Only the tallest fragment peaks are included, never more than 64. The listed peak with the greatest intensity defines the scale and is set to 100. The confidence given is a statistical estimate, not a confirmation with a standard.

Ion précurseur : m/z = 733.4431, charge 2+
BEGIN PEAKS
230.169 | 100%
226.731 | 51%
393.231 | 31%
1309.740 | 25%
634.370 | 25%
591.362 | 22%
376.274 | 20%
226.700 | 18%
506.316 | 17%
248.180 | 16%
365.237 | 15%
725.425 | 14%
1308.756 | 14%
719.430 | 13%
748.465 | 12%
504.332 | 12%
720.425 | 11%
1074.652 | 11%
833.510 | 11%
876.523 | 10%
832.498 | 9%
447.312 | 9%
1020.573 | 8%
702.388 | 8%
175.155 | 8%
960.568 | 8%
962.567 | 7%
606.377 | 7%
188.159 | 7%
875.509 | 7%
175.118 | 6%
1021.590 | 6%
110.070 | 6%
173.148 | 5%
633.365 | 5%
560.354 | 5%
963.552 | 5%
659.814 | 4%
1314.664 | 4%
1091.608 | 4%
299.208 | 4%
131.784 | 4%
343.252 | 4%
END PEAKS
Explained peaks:
whole tag	230.169
a1+	365.237
y1+	376.274
b1+	393.231
y2+	447.312
y3+	504.332
b2+	506.316
y4+	591.362
a3+	606.377
b3+	634.370
y5-NH3+	702.388
y5+	719.430
y5+ 13C	720.425
y6+	832.498
b5+	875.509
y7+	960.568
b6+	962.567
Candidate peptides:
#1 (+229.16)-YLQLQSGAK(+229.16) (90%)
Modified residues: a TMT 6/10/11-plex tag on the N-terminus and a TMT 6/10/11-plex tag on K9; Chemical formula: C61[13C]8H114N14[15N]2O18; Theoretical neutral mass: 1464.8706 Da; Precursor error: +0.7 ppm; Explained intensity: 54%

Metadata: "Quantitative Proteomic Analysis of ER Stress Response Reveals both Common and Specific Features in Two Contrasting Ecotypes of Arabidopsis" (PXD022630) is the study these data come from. Origin (species): Arabidopsis thaliana. Protease for the digest: trypsin. Acquired on Q Exactive with HCD.